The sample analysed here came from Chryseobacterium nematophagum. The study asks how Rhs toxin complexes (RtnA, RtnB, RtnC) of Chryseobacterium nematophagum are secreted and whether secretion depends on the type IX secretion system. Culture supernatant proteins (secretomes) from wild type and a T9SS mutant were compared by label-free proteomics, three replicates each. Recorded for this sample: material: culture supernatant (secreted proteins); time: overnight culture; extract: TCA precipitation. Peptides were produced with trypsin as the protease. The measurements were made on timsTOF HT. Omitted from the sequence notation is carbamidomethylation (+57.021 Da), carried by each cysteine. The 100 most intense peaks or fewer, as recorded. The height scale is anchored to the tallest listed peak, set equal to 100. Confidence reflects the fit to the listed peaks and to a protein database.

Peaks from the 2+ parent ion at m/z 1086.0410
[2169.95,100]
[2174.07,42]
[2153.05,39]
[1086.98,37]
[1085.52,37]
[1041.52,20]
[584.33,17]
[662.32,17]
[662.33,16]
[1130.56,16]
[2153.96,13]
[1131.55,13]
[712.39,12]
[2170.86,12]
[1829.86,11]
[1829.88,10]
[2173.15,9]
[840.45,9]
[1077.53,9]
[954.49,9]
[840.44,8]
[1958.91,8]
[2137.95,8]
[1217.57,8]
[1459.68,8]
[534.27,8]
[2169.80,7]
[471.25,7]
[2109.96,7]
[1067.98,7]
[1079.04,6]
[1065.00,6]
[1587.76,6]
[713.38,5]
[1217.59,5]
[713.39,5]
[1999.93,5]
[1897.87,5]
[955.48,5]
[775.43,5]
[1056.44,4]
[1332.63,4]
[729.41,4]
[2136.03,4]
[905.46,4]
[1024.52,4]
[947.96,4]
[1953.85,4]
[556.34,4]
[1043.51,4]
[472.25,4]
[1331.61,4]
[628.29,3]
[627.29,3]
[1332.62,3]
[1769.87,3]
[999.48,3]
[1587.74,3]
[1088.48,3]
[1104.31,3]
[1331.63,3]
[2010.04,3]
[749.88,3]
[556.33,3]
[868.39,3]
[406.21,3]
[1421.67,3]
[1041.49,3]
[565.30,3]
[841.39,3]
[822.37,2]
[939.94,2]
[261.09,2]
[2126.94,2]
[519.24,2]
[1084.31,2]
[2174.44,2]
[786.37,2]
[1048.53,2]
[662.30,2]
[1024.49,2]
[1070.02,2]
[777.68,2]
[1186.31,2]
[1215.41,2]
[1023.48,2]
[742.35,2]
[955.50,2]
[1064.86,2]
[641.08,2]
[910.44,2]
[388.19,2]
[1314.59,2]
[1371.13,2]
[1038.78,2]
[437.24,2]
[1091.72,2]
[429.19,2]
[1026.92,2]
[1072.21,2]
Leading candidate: VLEEIQQNSPEEIQQQMK
Confidence in the match: secure, 99%
Elemental formula: C91H151N25O34S; Protein: Urocanate hydratase (hutU, A0A3M7LAC7); Location: 465-482; Species: Chryseobacterium nematophagum
Identified fragments: y3 = 406.21; b4 = 471.25; b4 M+1 = 472.25; y4 = 534.27; b5 = 584.33; y5 = 662.33; b6 = 712.39; b6 M+1 = 713.39; b7 = 840.44; b8 = 954.49; b9-17 = 1024.49; b9 = 1041.52; precursor-17^2 = 1077.53; y9 = 1130.56; y10 = 1217.59; y11-17 = 1314.59; y11 = 1331.63; y11 M+1 = 1332.63; y12 = 1459.68; y13 = 1587.74; y15 = 1829.86; y16 = 1958.91